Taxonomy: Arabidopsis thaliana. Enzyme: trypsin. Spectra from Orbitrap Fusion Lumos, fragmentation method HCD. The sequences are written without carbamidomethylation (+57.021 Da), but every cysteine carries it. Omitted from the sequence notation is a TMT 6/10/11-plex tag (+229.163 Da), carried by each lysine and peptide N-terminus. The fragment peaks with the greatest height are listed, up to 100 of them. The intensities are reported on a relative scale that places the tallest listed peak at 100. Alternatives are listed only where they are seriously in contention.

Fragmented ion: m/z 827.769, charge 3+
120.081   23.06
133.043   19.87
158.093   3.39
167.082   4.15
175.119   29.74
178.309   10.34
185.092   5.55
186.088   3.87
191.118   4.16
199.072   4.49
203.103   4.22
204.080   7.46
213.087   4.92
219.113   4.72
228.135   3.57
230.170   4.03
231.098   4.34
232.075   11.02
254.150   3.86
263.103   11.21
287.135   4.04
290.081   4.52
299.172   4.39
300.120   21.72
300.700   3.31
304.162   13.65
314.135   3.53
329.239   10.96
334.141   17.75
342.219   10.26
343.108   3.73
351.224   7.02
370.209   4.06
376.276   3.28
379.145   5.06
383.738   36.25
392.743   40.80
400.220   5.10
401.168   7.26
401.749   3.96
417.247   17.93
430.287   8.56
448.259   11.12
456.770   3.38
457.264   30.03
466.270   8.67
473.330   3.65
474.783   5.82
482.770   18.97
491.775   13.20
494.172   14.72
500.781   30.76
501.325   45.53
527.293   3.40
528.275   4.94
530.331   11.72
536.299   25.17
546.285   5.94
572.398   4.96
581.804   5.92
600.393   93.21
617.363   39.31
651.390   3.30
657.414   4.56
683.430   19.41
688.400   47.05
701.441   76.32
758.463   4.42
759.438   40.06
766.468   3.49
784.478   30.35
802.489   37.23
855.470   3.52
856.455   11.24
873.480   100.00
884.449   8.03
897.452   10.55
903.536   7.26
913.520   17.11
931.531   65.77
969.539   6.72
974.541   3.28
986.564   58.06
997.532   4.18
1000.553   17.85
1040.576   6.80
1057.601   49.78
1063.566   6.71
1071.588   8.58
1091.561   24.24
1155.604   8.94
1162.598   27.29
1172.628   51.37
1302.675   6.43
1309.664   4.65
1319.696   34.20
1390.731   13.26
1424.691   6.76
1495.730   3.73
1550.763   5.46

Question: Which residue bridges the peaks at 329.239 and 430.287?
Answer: The gap amounts to 101.048; the matching residue is threonine (T) at residue mass 101.048.

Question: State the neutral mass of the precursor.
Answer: 2480.285 Da, where the mass equals 3 times (m/z − 1.00728).

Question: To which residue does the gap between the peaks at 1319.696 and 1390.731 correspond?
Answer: They sit 71.035 apart, and that matches alanine (A) (residue mass 71.037).

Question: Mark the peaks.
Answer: 175.119 y1 +R | 304.162 y2 +E | 417.247 y3 +L | 530.331 y4 +L | 617.363 y5 +S | 688.400 y6 +A | 759.438 y7 +A | 873.480 y8 +N | 986.564 y9 +L | 1057.601 y10 +A | 1172.628 y11 +D | 1319.696 y12 +F | 1390.731 y13 +A | 1550.763 y14 +C | 329.239 b1 +V | 430.287 b2 +T | 501.325 b3 +A | 600.393 b4 +V | 701.441 b5 +T | 802.489 b6 +T | 931.531 b7 +E | 1091.561 b8 +C | 1162.598 b9 +A | 1309.664 b10 +F | 1424.691 b11 +D | 1495.730 b12 +A | 158.093 y1-NH3 | 287.135 y2-NH3 | 400.220 y3-NH3 | 855.470 y8-H2O | 856.455 y8-NH3 | 969.539 y9-NH3 | 1040.576 y10-NH3 | 1155.604 y11-NH3 | 1302.675 y12-NH3 | 683.430 b5-H2O | 784.478 b6-H2O | 913.520 b7-H2O | 473.330 a3 | 572.398 a4 | 903.536 a7 | 1063.566 a8 | 185.092 internal TT-H2O | 186.088 internal NA | 191.118 internal AF-CO | 203.103 internal TT | 204.080 internal CA-CO | 213.087 internal TE-H2O | 219.113 internal AF | 228.135 internal LN | 231.098 internal TE | 232.075 internal CA | 263.103 internal FD | 290.081 internal EC | 299.172 internal ALN | 334.141 internal AFD | 370.209 internal ALNA | 379.145 internal CAF | 494.172 internal CAFD | 120.081 Imm-F | 133.043 Imm-C(cam) | 230.170 cleaved tag

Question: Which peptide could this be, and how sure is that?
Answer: VTAVTTECAFDALNAASLLER
Estimated confidence: near certain
Runners-up: none found

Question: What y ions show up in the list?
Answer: y1, y2, y3, y4, y5, y6, y7, y8, y9, y10, y11, y12, y13 and y14.

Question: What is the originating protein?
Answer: Alanine--tRNA ligase (ALATS, P36428), residues 794 to 814 (not unique: other genes encoding it, 4).

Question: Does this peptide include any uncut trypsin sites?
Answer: Missed cleavages: none.

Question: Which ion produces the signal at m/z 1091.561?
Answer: At m/z 1091.561 the ion is b8, which denotes the first 8 residues (VTAVTTEC), charge 1+.